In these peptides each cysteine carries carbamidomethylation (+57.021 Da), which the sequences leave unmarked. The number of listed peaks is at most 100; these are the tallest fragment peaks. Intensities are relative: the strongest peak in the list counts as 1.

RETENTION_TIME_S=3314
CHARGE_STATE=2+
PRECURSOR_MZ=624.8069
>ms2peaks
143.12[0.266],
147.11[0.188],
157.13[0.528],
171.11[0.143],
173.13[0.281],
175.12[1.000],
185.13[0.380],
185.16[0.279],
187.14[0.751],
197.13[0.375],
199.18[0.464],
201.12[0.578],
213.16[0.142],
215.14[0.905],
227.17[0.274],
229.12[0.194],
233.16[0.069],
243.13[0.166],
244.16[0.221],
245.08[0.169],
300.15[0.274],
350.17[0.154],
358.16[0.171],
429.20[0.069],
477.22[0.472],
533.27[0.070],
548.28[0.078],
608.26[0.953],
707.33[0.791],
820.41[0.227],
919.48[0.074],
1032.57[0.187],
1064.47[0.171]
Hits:
1. ALDELVMGMGGR	0.99
PTMs: none | Precursor mass error: -0.8 ppm | Explained intensity: 68% | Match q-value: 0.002 | Measured neutral mass: 1247.599 Da
What each peak is: 157.13 -> a2 | 175.12 -> y1 | 185.13 -> b2 | 185.16 -> internal-LV-28 | 201.12 -> internal-LD-28 | 213.16 -> internal-LV | 215.14 -> internal-EL-28 | 229.12 -> internal-LD | 243.13 -> internal-EL | 245.08 -> internal-DE | 300.15 -> b3 | 358.16 -> internal-LDE | 429.20 -> b4 | 477.22 -> y5 | 608.26 -> y6 | 707.33 -> y7 | 820.41 -> y8 | 1064.47 -> y10

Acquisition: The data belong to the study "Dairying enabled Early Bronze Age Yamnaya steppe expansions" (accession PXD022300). Enzyme used for proteolysis: trypsin. Measured on Q Exactive HF.